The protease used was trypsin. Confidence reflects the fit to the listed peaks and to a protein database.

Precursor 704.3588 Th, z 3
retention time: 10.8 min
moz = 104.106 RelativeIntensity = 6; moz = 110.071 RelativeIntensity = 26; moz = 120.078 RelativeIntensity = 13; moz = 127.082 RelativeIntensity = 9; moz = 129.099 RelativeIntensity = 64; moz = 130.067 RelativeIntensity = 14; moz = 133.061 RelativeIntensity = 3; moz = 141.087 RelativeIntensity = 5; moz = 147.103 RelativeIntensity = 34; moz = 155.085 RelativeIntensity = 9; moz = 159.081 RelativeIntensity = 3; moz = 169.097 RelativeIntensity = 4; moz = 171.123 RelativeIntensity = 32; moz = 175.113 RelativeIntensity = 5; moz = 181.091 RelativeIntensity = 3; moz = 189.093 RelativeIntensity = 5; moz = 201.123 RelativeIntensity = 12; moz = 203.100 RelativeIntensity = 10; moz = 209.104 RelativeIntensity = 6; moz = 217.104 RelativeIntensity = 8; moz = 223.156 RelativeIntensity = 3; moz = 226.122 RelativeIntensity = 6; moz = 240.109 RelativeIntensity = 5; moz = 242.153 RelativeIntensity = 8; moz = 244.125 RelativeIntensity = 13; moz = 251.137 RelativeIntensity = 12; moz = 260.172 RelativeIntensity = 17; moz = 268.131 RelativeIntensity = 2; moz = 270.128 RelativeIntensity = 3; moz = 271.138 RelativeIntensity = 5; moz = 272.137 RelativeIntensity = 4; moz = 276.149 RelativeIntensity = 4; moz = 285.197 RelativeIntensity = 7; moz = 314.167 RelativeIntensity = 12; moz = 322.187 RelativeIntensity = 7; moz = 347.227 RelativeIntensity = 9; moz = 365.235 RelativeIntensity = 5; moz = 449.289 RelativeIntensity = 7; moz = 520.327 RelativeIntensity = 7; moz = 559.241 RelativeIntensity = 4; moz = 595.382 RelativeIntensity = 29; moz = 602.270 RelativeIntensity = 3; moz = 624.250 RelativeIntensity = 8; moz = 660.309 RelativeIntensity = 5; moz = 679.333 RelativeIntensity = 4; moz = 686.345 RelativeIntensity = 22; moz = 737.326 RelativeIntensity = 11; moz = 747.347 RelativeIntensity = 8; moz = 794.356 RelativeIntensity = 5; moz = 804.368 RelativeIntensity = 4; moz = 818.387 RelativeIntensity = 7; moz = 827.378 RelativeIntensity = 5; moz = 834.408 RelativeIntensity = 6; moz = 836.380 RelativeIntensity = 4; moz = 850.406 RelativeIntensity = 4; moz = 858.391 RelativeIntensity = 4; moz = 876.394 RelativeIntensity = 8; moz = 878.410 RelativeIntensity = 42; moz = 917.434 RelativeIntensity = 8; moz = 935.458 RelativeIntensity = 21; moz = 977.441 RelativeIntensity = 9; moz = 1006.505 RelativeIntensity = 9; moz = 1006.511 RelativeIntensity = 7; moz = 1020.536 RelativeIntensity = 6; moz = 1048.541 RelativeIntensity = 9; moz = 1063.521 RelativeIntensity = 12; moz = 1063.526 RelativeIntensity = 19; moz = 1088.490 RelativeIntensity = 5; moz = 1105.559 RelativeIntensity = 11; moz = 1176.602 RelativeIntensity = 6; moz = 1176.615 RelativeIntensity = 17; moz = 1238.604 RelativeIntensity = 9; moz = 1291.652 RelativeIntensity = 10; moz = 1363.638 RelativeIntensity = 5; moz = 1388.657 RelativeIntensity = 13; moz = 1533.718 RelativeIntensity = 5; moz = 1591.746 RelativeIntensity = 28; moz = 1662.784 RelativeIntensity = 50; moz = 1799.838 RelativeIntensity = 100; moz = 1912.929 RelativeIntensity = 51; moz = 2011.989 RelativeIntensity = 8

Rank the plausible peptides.
VVIHAGQDDLGKGDTEESLK - high

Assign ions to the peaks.
imm(H) 110.071
int. SL 201.123
int. HA 209.104
int. IHA 322.187
y_3 347.227
b_4 449.289
b_5 520.327
y_7-NH3 804.368
y_8 878.410
b_9 935.458
y_9 1006.505
b_10 1048.541
y_10 1063.526
b_11 1105.559
y_11 1176.615
y_15 1591.746
y_16 1662.784
y_17 1799.838
y_18 1912.929
y_19 2011.989

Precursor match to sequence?
The calculated m/z is 704.3587, so the error is +0.2 ppm.

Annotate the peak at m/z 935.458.
The peak at m/z 935.458 comes from b_9, that is, the first 9 residues (VVIHAGQDD), charge 1+.

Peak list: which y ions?
y3, y8, y9, y10, y11, y15, y16, y17, y18 and y19.